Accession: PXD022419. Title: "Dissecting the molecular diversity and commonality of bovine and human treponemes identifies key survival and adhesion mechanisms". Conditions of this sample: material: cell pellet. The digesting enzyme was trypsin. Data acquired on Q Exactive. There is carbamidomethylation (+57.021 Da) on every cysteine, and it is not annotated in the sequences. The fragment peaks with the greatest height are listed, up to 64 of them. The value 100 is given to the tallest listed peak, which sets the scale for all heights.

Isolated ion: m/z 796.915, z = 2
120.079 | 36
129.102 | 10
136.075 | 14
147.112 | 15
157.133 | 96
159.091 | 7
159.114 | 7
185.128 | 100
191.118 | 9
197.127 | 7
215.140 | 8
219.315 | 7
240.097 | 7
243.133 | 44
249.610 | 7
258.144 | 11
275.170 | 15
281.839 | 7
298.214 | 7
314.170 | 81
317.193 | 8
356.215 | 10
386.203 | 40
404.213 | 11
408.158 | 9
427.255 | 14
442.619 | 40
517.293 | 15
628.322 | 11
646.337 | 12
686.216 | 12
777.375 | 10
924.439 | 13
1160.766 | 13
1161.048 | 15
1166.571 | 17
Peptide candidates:
1. ALELLEFMELEQK (confidence 0.99)
Elemental formula: C72H117N15O23S
Theoretical neutral mass: 1591.8167 Da
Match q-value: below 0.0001
Protein match: ABC transporter domain-containing protein (HMPREF9195_02173, A0AA87TDZ1)
Residues: 110-122
Measured neutral mass: 1591.815 Da
Residues whose order the peaks leave open: A1-L2, L5-E6
Marked peaks: y1 at 147.112 | y2 at 275.170 | y3 at 404.213 | y4 at 517.293 | y5 at 646.337 | y6 at 777.375 | y7 at 924.439 | y9 at 1166.571 | b2 at 185.128 | b3 at 314.170 | b4 at 427.255 | y1-H2O at 129.102 | y2-NH3 at 258.144 | y3-H2O at 386.203 | y5-H2O at 628.322 | a2 at 157.133 | internal LE-CO at 215.140 | internal LE at 243.133 | internal LEL at 356.215 | internal EFM at 408.158 | imm. F at 120.079